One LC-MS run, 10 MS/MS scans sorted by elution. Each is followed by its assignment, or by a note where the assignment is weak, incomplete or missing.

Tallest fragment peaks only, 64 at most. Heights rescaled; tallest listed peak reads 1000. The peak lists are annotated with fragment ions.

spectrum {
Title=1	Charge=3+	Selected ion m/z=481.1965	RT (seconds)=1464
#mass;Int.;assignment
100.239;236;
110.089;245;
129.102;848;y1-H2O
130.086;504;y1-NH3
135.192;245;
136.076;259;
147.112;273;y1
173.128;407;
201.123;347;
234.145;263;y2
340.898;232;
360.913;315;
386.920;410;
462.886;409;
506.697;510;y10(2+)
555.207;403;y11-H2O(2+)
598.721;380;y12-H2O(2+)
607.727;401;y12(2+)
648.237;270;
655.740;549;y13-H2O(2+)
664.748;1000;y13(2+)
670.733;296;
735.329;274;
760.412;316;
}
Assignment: INSDGEPEEGAASK + a calcium ion in place of two protons (+37.947 Da) (site open)
Match probability: 40%

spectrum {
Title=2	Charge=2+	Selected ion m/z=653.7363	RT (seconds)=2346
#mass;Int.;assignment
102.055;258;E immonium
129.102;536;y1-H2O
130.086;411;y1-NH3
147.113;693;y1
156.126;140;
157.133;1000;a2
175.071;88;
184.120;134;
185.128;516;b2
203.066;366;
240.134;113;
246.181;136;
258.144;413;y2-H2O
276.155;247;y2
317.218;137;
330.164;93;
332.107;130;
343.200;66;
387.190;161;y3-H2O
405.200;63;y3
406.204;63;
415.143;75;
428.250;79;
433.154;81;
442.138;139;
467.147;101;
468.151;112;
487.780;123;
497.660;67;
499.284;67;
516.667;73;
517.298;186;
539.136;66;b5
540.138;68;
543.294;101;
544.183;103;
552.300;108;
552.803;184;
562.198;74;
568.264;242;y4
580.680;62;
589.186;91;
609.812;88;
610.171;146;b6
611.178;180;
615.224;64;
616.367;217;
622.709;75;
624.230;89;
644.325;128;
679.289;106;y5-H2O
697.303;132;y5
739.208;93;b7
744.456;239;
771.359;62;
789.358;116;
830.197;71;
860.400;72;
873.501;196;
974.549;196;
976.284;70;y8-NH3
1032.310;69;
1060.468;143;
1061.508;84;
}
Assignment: ALEGDAEYEEK, carrying an iron(III) ion in place of three protons (+52.911 Da) at an undetermined site
Match probability: 90%

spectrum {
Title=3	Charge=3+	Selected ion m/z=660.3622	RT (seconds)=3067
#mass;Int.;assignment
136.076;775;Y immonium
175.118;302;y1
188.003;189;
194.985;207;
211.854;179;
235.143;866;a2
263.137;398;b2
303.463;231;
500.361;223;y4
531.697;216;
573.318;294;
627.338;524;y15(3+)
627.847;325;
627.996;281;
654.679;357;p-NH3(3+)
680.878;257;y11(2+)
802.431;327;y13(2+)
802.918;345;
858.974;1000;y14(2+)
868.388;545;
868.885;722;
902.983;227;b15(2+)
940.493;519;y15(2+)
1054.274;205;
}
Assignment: VYLENPKKDQNQVILR, carrying a sodium ion in place of a proton (+21.982 Da) at an undetermined site
Match probability: 40%

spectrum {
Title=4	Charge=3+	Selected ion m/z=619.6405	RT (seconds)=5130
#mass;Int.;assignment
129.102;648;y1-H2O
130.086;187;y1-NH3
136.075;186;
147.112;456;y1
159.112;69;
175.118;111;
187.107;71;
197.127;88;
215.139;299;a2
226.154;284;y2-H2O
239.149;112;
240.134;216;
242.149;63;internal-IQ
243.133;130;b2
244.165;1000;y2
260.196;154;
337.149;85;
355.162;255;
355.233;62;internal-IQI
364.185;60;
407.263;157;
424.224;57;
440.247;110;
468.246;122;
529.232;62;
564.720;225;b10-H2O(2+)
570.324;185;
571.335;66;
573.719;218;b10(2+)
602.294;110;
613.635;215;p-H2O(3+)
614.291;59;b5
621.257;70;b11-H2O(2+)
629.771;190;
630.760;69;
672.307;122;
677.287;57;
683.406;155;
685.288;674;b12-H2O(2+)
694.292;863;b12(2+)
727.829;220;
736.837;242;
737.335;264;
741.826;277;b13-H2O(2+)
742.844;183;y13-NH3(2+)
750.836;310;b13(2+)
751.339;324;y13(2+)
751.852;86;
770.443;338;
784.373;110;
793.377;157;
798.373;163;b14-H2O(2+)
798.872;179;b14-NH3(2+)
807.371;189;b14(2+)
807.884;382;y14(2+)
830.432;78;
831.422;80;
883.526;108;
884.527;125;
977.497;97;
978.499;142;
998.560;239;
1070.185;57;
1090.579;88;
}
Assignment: ELLEEHNAGDIQIIPK with a calcium ion in place of two protons (+37.947 Da); the site is not settled
Match probability: 90%

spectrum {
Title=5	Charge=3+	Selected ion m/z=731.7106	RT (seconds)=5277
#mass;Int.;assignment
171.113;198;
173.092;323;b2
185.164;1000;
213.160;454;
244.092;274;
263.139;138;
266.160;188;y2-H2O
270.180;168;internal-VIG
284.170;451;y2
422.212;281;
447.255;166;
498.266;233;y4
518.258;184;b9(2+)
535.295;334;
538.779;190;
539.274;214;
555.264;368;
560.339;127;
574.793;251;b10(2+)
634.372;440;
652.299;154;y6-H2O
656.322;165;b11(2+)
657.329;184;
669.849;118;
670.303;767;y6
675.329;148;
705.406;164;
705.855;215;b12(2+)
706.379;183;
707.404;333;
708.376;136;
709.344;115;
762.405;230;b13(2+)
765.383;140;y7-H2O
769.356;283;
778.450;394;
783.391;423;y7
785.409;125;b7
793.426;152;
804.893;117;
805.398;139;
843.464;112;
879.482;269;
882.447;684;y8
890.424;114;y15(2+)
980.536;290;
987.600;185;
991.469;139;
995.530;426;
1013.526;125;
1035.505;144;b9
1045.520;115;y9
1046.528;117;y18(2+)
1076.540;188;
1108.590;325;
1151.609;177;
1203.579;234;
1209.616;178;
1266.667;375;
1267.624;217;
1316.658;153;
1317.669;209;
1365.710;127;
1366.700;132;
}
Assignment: TALKQDQLDLYVIGDVDHK with a sodium ion in place of a proton (+21.982 Da) (unlocalised)
Match probability: 90%

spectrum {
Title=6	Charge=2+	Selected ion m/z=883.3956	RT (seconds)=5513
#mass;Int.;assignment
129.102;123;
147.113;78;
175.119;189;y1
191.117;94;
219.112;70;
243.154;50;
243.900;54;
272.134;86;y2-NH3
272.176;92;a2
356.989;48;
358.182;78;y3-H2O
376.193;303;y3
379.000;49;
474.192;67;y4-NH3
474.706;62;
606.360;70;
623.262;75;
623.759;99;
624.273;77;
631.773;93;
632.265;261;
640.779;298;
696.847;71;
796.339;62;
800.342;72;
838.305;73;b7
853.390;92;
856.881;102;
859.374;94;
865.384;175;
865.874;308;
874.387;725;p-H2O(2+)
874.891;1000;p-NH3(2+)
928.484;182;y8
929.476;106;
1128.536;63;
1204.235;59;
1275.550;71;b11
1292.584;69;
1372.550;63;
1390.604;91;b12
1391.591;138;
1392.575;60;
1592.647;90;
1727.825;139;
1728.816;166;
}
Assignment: WIADNAEPLNIDSNR, carrying a calcium ion in place of two protons (+37.947 Da) at an undetermined site
Match probability: 25%

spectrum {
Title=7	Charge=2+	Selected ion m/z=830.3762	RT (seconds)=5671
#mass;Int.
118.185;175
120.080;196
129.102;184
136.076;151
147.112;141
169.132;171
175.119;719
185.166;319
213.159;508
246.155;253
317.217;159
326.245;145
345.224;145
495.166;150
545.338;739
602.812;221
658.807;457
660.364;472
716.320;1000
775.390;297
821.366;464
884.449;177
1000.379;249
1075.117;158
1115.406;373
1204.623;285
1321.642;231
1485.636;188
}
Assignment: unknown

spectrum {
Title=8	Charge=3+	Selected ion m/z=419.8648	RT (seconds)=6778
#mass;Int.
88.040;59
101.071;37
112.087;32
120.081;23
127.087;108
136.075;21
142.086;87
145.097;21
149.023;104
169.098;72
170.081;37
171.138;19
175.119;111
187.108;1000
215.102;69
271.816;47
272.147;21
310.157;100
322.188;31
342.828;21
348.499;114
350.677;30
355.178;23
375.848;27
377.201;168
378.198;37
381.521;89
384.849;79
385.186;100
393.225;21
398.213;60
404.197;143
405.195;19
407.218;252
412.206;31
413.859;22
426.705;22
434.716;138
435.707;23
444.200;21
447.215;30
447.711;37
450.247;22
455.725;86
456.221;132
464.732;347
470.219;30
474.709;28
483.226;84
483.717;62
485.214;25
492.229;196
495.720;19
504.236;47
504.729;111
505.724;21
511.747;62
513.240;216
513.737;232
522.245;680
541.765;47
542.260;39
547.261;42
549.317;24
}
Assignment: none found

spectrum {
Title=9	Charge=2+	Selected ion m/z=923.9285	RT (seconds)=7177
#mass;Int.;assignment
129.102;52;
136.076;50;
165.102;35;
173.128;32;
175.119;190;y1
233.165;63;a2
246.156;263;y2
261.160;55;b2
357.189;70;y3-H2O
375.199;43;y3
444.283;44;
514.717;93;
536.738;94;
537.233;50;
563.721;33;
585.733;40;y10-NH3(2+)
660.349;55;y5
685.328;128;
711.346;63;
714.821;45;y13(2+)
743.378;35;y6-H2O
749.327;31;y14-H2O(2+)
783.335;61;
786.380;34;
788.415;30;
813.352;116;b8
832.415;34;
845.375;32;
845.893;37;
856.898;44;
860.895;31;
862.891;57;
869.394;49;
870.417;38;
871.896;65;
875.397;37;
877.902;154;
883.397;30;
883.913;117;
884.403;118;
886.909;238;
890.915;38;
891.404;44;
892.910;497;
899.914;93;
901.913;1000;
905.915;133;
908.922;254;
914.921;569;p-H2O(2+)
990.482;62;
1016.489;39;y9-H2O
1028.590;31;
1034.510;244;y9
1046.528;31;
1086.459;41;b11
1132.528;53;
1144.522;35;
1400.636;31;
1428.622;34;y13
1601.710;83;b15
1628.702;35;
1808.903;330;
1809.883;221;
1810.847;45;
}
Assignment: FLASGIADAMATWVEAR plus a calcium ion in place of two protons (+37.947 Da), site not determined
Match probability: 90%

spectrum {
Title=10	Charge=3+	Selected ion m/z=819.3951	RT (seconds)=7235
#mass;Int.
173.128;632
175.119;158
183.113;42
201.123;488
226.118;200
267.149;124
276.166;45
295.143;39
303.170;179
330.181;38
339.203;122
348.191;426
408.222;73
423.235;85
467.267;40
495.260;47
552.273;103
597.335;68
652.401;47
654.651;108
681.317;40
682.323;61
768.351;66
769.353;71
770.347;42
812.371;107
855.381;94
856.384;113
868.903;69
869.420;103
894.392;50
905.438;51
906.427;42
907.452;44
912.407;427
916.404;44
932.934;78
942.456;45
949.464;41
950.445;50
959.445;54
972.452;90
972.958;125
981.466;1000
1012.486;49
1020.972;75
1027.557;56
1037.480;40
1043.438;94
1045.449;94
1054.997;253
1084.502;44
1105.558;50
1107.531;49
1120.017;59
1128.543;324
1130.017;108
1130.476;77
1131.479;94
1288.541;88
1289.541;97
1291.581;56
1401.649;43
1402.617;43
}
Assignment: no reliable match

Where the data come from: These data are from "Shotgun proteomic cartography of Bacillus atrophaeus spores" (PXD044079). The analysed material came from Bacillus atrophaeus ATCC 9372. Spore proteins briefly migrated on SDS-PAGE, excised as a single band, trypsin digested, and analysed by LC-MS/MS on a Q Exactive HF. Recorded for this sample: strain: ATCC 9372; material: spores; extract: SDS-PAGE single band, trypsin digest. The proteins had been digested by trypsin. The instrument used was Q Exactive HF.